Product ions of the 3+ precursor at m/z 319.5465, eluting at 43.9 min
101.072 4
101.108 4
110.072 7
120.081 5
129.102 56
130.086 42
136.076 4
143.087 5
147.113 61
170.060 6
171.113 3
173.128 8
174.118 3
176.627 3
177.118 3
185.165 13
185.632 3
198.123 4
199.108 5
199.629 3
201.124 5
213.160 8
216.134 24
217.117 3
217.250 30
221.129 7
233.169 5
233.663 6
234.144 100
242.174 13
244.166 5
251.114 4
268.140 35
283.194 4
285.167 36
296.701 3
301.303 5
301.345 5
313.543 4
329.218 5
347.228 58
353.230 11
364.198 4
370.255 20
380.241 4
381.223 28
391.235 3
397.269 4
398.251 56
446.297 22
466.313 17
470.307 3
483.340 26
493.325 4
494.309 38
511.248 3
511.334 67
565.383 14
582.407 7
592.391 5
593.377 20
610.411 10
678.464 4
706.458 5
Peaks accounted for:
mz,ion
147.11,y1 +K
234.14,y2 +S
347.23,y3 +L
174.12,y3(2+)
446.30,y4 +V
285.17,b2 +QR
143.09,b2(2+)
398.25,b3 +L
199.63,b3(2+)
511.33,b4 +L
129.10,y1-H2O
130.09,y1-NH3
216.13,y2-H2O
217.12,y2-NH3
329.22,y3-H2O
268.14,b2-NH3
380.24,b3-H2O
381.22,b3-NH3
493.33,b4-H2O
494.31,b4-NH3
592.39,b5-H2O
593.38,b5-NH3
296.70,b5-H2O(2+)
706.46,b6-NH3
101.07,a1
370.26,a3
483.34,a4
313.54,p-H2O(3+)
173.13,LS-CO internal
185.17,LV-CO internal
201.12,LS internal
213.16,LV internal
101.11,immonium K
Best match: QRLLVLSK, confident, 99%
Modifications: none; Molecular formula: C43H81N13O11; Precursor error: -0.2 ppm; Backbone bonds with an ion: 6 of 7; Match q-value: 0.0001; Protein match: Nitric oxide synthase 1 (Nos1, Q9Z0J4); Species: Mus musculus; Measured neutral mass: 955.618 Da; Residues whose order the peaks leave open: Q1-R2

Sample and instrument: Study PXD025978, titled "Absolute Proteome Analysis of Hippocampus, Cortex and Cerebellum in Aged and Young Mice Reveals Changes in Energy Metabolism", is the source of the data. The sample was sourced from Mus musculus. The sample: strain: C57BL/10J; extract: SDS lysate, MED FASP LysC and trypsin digest. The proteins had been digested by trypsin. Instrument: Q Exactive HF; fragmentation: HCD.